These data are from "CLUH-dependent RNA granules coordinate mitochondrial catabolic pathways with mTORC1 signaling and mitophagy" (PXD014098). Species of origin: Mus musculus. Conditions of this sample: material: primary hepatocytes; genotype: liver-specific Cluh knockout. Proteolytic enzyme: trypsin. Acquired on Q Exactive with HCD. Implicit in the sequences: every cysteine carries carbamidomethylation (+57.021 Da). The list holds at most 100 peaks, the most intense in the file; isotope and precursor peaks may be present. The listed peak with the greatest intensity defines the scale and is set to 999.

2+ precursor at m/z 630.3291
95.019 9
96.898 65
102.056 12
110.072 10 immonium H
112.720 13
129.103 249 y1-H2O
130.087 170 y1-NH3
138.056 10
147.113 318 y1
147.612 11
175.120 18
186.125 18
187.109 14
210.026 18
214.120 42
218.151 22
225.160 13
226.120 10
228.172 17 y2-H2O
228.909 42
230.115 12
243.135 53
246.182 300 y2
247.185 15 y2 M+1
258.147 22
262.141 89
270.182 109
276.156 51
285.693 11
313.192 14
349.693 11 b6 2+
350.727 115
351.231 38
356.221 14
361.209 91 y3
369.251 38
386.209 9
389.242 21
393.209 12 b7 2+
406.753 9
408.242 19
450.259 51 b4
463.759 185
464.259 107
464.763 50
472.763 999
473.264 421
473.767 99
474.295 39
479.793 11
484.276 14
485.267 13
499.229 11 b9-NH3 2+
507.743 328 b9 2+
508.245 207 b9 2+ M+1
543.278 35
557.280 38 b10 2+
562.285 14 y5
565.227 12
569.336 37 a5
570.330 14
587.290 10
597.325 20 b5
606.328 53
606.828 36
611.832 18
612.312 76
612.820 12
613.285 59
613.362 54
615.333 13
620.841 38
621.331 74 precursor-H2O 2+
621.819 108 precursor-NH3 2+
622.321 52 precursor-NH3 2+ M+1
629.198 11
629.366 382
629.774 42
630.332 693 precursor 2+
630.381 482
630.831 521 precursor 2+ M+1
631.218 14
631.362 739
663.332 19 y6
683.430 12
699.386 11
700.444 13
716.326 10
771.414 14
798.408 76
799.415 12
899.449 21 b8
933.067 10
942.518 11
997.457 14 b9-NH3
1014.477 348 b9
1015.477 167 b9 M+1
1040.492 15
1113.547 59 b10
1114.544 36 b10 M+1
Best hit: GRVHFTSNDVK
How sure: 99%
Formula: C54H86N18O17
Theoretical neutral mass: 1258.6418 Da
Error: +1.4 ppm
Explained intensity: 44%
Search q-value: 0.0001
Source protein: Coxsackievirus and adenovirus receptor homolog (Cxadr, P97792)
Neutral mass: 1258.644 Da
Stretches of unproven order: G1-H4